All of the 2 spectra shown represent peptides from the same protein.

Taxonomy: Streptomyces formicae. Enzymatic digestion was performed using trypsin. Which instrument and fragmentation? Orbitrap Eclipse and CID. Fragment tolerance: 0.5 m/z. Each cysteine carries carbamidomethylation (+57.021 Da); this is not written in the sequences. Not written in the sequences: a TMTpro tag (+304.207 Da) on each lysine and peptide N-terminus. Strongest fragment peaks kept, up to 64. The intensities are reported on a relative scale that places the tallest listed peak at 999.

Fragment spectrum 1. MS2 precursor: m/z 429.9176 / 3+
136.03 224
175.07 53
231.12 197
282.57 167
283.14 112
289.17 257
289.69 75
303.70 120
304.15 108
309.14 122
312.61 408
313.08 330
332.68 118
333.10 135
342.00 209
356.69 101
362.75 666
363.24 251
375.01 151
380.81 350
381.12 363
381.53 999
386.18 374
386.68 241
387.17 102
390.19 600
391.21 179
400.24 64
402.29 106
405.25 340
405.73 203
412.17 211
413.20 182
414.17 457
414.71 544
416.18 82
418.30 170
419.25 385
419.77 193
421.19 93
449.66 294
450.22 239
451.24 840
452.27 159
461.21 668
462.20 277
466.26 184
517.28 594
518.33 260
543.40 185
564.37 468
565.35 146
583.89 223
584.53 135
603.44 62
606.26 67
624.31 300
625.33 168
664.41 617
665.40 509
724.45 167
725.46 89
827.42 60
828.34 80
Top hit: LVFYASQR - 99%
Fragment ions:
175.07: y1
390.19: y3
461.21: y4
231.12: y4++
624.31: y5
312.61: y5++
386.18: y6++
418.30: b1
517.28: b2
664.41: b3
827.42: b4
414.71: b4++
449.66: b5++
606.26: y5-H2O
405.25: b4-H2O++
136.03: imm(Y)
391.21: y3 isotope
462.20: y4 isotope
518.33: b2 isotope

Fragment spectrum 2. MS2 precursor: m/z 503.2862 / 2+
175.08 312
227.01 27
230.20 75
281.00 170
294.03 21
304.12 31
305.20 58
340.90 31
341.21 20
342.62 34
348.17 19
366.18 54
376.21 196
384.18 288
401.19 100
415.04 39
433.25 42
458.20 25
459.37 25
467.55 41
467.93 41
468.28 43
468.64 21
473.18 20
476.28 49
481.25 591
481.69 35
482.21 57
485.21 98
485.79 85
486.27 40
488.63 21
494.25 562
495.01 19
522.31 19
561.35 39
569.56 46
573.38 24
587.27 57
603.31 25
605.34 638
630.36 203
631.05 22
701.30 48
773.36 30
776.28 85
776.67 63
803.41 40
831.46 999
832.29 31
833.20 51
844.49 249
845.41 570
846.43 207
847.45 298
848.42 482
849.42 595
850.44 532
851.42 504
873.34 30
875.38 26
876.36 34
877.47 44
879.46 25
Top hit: AGATPER - 95%
Fragment ions:
175.08: y1
304.12: y2
401.19: y3
573.38: y5
630.36: y6
376.21: b1
433.25: b2
605.34: b4
831.46: b6
384.18: y3-NH3
485.21: y4-NH3
587.27: b4-H2O
348.17: a1
476.28: a3
803.41: a6
494.25: precursor-H2O++
832.29: b6 isotope

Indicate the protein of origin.
FHA domain-containing protein (KY5_1113c, A0A291Q319).

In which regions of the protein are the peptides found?
AGATPER (28-34), LVFYASQR (168-175).

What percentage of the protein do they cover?
Sequence coverage is 8% (15 of 177 residues).